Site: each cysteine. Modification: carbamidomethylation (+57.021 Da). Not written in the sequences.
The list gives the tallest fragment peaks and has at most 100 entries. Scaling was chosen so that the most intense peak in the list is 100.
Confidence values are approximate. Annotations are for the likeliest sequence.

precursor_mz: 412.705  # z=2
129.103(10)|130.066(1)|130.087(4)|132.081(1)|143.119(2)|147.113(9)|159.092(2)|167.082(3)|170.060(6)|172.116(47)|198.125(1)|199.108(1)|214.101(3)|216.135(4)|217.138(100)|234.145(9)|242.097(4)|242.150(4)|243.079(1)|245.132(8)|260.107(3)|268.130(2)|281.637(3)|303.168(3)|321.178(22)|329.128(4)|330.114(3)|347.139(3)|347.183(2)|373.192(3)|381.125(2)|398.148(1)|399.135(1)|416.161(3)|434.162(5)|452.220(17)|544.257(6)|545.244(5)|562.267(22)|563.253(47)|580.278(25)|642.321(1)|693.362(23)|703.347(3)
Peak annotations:
147.113  y1 +K
234.145  y2 +S
321.178  y3 +S
452.220  y4 +M
580.278  y5 +Q
693.362  y6 +I
347.183  y6^2
245.132  b2 +MI
373.192  b3 +Q
129.103  y1-18
130.087  y1-17
216.135  y2-18
303.168  y3-18
562.267  y5-18
563.253  y5-17
281.637  y5-18^2
217.138  a2
242.150  int(IQ)
260.107  int(QM)
329.128  int(QMS-18)
347.139  int(QMS)
ID: MIQMSSK, secure
Modifications: none
Molecular formula: C33H61N9O11S2
Backbone bonds with an ion: 6 of 6
Protein: Tyrosine aminotransferase (TAT, P17735)

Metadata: The material is from Homo sapiens. Fragmentation mode: HCD.